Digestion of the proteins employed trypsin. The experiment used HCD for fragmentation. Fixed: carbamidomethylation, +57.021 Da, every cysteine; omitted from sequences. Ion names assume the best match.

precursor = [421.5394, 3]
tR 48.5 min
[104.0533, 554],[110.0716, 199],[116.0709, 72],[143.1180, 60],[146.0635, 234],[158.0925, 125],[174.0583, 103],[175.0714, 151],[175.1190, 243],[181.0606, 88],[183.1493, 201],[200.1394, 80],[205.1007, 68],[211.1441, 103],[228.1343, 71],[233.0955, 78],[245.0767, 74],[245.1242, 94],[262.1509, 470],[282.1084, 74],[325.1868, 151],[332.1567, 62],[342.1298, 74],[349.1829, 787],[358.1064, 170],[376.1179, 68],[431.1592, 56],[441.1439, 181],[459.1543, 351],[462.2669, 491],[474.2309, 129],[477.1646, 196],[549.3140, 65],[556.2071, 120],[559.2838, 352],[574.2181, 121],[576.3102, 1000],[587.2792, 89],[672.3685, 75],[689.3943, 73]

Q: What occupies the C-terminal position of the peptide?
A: R = arginine.

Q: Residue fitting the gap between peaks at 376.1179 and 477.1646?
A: The gap is 101.0467, which matches threonine (T), residue mass 101.0477.

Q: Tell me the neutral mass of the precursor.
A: In daltons, 1261.596, from (m/z − 1.00728) × 3.

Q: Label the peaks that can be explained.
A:
104.05 → imm(M)
158.09 → y1-NH3
175.07 → internal SS
175.12 → y1
183.15 → internal PL-CO
200.14 → internal LN-CO
205.10 → internal MT-CO
211.14 → internal PL
228.13 → internal LN
233.10 → internal MT
245.08 → b2
245.12 → y2-NH3
262.15 → y2
325.19 → internal PLN
332.16 → y3-NH3
349.18 → y3
358.11 → b3-H2O
376.12 → b3
459.15 → b4-H2O
462.27 → y4
477.16 → b4
556.21 → b5-H2O
559.28 → y5-NH3
574.22 → b5
576.31 → y5
672.37 → y6-NH3
689.39 → y6

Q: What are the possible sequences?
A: EDMTPLNLSSR
Chance of being right: 99%

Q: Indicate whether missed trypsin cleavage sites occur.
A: None present.

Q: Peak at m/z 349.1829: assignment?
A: m/z 349.1829, ion y3, the last 3 residues (SSR), charge 1+.

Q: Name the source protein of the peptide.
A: Protein Wiz (WIZ, O95785), residues 1210 to 1220.

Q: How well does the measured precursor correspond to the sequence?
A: Error in ppm: -0.7 (calculated m/z 421.5397).